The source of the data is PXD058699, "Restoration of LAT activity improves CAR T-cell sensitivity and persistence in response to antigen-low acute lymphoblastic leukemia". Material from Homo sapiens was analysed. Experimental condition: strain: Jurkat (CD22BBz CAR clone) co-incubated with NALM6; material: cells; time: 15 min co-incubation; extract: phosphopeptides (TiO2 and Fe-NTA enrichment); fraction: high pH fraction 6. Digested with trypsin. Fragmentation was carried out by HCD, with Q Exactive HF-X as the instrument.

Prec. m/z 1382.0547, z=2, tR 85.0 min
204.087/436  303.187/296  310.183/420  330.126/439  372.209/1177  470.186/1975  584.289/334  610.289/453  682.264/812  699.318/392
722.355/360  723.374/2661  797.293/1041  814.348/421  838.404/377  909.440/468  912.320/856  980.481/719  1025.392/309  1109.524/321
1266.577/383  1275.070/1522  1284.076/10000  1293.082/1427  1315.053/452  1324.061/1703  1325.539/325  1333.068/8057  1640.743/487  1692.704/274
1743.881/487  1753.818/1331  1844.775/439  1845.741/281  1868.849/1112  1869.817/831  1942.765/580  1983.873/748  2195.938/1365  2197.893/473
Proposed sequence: R(+6)S(ph)AS(ph)PDDDLGSSNWEAADLGNEER(+6)
How sure: secure, 99%
Runners-up: none
Elemental formula: C92[13C]12H161N33O51P2
Theoretical neutral mass: 2762.0897 Da
Share of listed intensity explained: 53%
From protein: Small acidic protein (SMAP, O00193)
Protein positions: 14-37
Precursor neutral mass: 2762.095 Da
Order not shown by the fragments: R1-S2, A3-S4, P5-D6, G10-W14, G20-E22, E23-R24
Explained peaks:
204.087/436(none)  303.187/296(b3-98)  310.183/420(y2)  330.126/439(b2)  372.209/1177(none)  470.186/1975(b4-98)  584.289/334(none)  610.289/453(y5)  682.264/812(b6-98)  699.318/392(none)
722.355/360(none)  723.374/2661(y6)  797.293/1041(b7-98)  814.348/421(none)  838.404/377(y7)  909.440/468(y8)  912.320/856(b8-98)  980.481/719(y9)  1025.392/309(none)  1109.524/321(y10)
1266.577/383(none)  1275.070/1522(none)  1284.076/10000(none)  1293.082/1427(none)  1315.053/452(none)  1324.061/1703(none)  1325.539/325(none)  1333.068/8057(prec-98^2+)  1640.743/487(y15)  1692.704/274(none)
1743.881/487(none)  1753.818/1331(y16)  1844.775/439(none)  1845.741/281(none)  1868.849/1112(y17)  1869.817/831(none)  1942.765/580(b18-98)  1983.873/748(y18)  2195.938/1365(y20)  2197.893/473(none)